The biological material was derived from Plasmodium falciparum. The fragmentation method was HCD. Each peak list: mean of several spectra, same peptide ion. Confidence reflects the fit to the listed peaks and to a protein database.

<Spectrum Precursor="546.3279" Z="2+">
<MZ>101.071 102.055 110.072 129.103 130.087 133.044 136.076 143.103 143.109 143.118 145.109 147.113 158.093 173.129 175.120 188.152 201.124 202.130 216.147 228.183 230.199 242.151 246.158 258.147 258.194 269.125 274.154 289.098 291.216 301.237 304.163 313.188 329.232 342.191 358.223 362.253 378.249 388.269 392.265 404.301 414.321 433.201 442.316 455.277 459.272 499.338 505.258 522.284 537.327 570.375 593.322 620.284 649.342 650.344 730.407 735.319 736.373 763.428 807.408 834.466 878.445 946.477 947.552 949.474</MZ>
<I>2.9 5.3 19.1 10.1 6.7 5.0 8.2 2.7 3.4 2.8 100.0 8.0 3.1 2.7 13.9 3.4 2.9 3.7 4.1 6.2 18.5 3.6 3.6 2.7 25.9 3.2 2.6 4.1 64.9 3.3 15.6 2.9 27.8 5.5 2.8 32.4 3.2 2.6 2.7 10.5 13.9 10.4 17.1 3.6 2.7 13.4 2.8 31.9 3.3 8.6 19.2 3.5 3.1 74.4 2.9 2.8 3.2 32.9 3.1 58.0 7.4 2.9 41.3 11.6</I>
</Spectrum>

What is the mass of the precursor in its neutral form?
That works out to 1090.641 Da: (m/z − 1.00728) × 2.

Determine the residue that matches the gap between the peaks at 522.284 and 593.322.
Difference 71.038, in line with alanine (A) (residue mass 71.037).

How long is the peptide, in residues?
The peptide has 8 residues.

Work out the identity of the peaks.
- 291.22: y1
- 362.25: y2
- 522.28: y3
- 593.32: y4
- 650.34: y5
- 763.43: y6
- 834.47: y7
- 258.19: b1
- 329.23: b2
- 442.32: b3
- 499.34: b4
- 570.38: b5
- 730.41: b6
- 505.26: y3-NH3
- 230.20: a1
- 301.24: a2
- 414.32: a3
- 537.33: precursor-H2O^2
- 242.15: internal-ALG
- 289.10: internal-GAC(cam)
- 313.19: internal-ALGA
- 133.04: imm. C(cam)
- 145.11: intact tag

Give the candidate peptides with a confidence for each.
(itraq4)-IALGAC(cam)AK(itraq4) 99%

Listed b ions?
b1, b2, b3, b4, b5 and b6.

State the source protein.
Purine nucleoside phosphorylase (PNP, Q8I3X4), residues 232 to 239.

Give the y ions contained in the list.
y1, y2, y3, y4, y5, y6 and y7.

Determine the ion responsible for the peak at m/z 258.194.
At m/z 258.194: b1, corresponding to the first residue (I), charge 1+.